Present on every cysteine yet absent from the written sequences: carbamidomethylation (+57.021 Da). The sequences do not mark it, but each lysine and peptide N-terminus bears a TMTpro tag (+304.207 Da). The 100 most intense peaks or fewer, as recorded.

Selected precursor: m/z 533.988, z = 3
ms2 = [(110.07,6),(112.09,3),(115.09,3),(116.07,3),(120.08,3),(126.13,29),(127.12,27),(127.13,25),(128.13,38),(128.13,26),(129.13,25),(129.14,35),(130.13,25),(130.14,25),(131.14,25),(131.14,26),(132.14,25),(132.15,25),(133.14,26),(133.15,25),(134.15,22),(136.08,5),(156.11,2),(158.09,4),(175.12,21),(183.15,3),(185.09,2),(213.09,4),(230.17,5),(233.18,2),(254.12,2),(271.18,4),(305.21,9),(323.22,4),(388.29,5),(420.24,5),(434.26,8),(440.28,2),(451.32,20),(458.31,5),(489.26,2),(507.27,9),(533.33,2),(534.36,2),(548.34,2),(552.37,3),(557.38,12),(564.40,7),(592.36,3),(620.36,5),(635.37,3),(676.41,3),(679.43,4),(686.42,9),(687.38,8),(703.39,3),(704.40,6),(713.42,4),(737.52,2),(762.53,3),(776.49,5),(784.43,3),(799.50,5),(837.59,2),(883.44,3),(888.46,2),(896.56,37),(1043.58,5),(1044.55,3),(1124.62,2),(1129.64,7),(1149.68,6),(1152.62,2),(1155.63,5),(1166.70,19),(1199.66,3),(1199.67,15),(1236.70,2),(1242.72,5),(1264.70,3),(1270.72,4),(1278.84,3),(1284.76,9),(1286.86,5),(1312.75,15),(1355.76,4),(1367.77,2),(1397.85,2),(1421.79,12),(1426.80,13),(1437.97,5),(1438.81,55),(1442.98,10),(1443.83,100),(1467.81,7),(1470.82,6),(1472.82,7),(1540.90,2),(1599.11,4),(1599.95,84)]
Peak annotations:
m/z 112.09: imm. R-NH3
m/z 126.13: reporter
m/z 127.12: reporter
m/z 127.13: reporter
m/z 128.13: reporter
m/z 128.13: reporter
m/z 129.13: reporter
m/z 129.14: reporter
m/z 130.13: reporter
m/z 130.14: reporter
m/z 131.14: reporter
m/z 131.14: reporter
m/z 132.14: reporter
m/z 132.15: reporter
m/z 133.14: reporter
m/z 133.15: reporter
m/z 134.15: reporter
m/z 158.09: y1-NH3
m/z 175.12: y1
m/z 271.18: y2-NH3
m/z 305.21: tag ion
m/z 434.26: b1
m/z 458.31: y4
m/z 557.38: y5
m/z 676.41: a3
m/z 686.42: y6
m/z 687.38: b3-NH3
m/z 704.40: b3
m/z 713.42: b10^2
m/z 784.43: b4-NH3
m/z 799.50: y7
m/z 896.56: y8
m/z 1043.58: b6
m/z 1149.68: y10-NH3
m/z 1166.70: y10
m/z 1199.67: b8
m/z 1284.76: a9
m/z 1312.75: b9
m/z 1599.95: precursor
Top hit: ENRPLEVGLLR
Estimated probability: 99%
PTMs: only the fixed ones
Elemental formula: C64[13C]7H123N19[15N]2O20
Calculated mass: 1598.9429 Da
Intensity explained: 64%
Bond coverage: 9 of 10
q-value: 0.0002
Precursor neutral mass: 1598.942 Da
Order not fixed by the main ion series: N2-R3

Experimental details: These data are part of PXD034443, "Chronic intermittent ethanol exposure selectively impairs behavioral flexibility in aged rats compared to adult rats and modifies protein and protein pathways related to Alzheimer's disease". The sample derives from Rattus norvegicus. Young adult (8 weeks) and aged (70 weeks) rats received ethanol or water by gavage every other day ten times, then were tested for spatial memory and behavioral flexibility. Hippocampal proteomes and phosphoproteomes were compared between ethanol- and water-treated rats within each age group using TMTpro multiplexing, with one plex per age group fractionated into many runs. Conditions of this sample: material: hippocampus; time: young adult (8 weeks old at start); tmt mix: ethanol gavage and water gavage rats; fraction: 1. Digested with trypsin. Analysis was carried out on Q Exactive HF.